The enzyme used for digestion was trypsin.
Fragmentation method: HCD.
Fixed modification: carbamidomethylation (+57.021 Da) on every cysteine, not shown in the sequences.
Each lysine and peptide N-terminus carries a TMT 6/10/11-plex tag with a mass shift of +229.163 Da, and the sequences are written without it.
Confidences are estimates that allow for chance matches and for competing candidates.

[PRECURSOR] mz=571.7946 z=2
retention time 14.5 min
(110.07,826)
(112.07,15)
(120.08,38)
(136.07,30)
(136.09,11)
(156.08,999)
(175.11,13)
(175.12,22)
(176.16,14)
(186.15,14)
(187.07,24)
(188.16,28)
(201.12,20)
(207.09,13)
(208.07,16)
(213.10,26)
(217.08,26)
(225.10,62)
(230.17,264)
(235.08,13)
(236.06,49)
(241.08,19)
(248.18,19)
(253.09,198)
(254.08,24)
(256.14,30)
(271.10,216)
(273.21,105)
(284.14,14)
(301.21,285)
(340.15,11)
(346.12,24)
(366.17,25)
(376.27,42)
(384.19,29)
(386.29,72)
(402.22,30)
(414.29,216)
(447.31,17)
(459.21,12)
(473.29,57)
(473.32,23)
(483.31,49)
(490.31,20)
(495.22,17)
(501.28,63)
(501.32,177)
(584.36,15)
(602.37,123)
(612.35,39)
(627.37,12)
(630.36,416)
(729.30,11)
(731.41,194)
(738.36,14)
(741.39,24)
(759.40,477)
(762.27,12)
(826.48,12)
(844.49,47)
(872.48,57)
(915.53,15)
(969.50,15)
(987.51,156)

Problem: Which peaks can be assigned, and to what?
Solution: immonium H = 110.07, y1+ = 156.08, internal IS = 201.12, internal SE = 217.08, tag ion = 230.17, y2-H2O+ = 253.09, y2+ = 271.10, a1+ = 273.21, b1+ = 301.21, internal SEE = 346.12, y3-H2O+ = 366.17, y3+ = 384.19, a2+ = 386.29, b2+ = 414.29, internal ISEE = 459.21, a3+ = 473.32, b3-H2O+ = 483.31, y4-H2O+ = 495.22, b3+ = 501.32, a4+ = 602.37, b4-H2O+ = 612.35, b4+ = 630.36, y6+ = 729.30, a5+ = 731.41, b5-H2O+ = 741.39, b5+ = 759.40, a6+ = 844.49, b6+ = 872.48, b7-H2O+ = 969.50, b7+ = 987.51

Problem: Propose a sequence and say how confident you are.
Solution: AISEELDH
How sure: very high, 99%

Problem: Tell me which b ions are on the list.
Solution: b1, b2, b3, b4, b5, b6 and b7.